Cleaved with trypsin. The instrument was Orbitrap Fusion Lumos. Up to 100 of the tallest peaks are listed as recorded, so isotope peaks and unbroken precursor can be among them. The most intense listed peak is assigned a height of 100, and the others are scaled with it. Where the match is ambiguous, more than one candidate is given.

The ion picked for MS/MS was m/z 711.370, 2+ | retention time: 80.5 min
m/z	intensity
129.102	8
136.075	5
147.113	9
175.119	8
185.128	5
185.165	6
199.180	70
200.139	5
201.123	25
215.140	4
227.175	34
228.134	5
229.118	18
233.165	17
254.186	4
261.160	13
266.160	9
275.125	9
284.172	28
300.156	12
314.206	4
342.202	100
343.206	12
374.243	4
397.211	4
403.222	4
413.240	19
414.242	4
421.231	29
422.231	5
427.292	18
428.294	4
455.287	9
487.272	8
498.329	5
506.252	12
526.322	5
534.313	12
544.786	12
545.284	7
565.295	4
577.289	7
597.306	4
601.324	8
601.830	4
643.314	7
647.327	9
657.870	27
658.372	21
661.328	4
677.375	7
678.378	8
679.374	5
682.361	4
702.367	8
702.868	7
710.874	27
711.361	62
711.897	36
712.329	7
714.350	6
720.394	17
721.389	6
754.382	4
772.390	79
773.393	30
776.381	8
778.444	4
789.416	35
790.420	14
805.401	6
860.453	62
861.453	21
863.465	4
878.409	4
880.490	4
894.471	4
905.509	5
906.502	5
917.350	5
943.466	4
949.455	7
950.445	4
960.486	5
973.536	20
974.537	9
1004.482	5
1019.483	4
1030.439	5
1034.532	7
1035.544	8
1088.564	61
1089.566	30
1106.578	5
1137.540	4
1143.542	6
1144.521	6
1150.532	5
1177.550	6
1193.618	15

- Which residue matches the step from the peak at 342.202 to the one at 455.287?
  The residue mass of leucine or isoleucine (L/I) is 113.084, which matches the gap of 113.085.

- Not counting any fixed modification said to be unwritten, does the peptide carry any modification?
  Yes, specifically carbamidomethylation on C5.

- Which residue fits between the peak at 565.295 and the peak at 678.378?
  Gap 113.083: leucine or isoleucine (L/I), residue mass 113.084.

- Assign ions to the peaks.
  y1-H2O at 129.102; y1 at 147.113; a2 at 201.123; b2 at 229.118; int EIG at 300.156; a3 at 314.206; b3 at 342.202; b3 isotope at 343.206; a4 at 427.292; a4 isotope at 428.294; b4 at 455.287; y5 at 565.295; y10(2+) at 597.306; y6 at 678.378; precursor-H2O(2+) at 702.367; precursor-H2O(2+) isotope at 702.868; y7-H2O at 789.416; y7-H2O isotope at 790.420; y8-H2O at 949.455; y10 at 1193.618

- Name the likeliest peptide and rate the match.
  #1 DIIIC[Carbamidomethyl]EIGDVFK: 98%

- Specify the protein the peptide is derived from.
  Sorting and assembly machinery component 50 homolog (SAMM50, Q9Y512), residues 61 to 72.

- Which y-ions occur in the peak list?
  y1, y5, y6 and y10.

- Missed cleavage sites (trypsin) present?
  It has none.

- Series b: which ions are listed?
  b2, b3 and b4.